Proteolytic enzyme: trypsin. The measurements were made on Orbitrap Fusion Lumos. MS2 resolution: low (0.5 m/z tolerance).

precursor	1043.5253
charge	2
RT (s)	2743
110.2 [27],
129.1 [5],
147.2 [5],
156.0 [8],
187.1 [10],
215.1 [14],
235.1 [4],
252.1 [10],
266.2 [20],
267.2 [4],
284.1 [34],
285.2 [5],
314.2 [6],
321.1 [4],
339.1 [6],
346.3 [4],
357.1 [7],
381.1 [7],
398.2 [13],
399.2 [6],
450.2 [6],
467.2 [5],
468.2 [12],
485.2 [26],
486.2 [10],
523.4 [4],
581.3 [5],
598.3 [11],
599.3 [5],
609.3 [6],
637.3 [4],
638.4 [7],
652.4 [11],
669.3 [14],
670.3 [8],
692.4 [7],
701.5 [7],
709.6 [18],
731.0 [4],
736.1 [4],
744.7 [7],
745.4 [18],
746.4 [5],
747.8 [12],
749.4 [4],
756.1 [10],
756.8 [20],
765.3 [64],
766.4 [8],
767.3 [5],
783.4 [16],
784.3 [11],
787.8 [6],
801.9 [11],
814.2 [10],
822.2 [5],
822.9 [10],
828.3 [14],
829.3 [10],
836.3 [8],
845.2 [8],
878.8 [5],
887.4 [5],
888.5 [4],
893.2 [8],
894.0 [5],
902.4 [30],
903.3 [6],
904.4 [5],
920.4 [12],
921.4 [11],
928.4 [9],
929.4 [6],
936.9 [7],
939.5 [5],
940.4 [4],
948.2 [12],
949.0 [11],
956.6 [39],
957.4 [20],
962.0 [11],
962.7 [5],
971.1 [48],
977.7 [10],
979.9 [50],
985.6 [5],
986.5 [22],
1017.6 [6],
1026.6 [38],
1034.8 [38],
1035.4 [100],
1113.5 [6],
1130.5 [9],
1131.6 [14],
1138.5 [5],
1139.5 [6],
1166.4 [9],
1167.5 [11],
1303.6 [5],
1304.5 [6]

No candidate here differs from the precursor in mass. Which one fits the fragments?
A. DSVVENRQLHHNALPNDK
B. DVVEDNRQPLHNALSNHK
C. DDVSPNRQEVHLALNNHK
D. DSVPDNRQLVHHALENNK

B = DVVEDNRQPLHNALSNHK. b and y ion matches: 5 for A, 25 for B, 12 for C and 6 for D.

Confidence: 0.99
Peak labels:
  110.2 immonium H
  129.1 y1-18
  147.2 y1
  187.1 a2
  215.1 b2
  266.2 y2-18
  284.1 y2
  314.2 b3
  381.1 y3-17
  398.2 y3
  467.2 y4-18
  468.2 y4-17
  485.2 y4
  486.2 y4 13C
  581.3 y5-17
  598.3 y5
  599.3 y5 13C
  652.4 y6-17 or b11^2+
  669.3 y6
  765.3 y13^2+ or y7-18
  783.4 y7
  822.9 y14^2+
  828.3 b7
  829.3 b7 13C
  902.4 b16^2+ or y8-18
  920.4 y8
  928.4 a8
  939.5 b8-17
  940.4 b8-17 13C
  986.5 y17^2+
  1034.8 precursor-18^2+
  1113.5 y10-17
  1130.5 y10
  1138.5 a10
  1166.4 b10
  1303.6 b11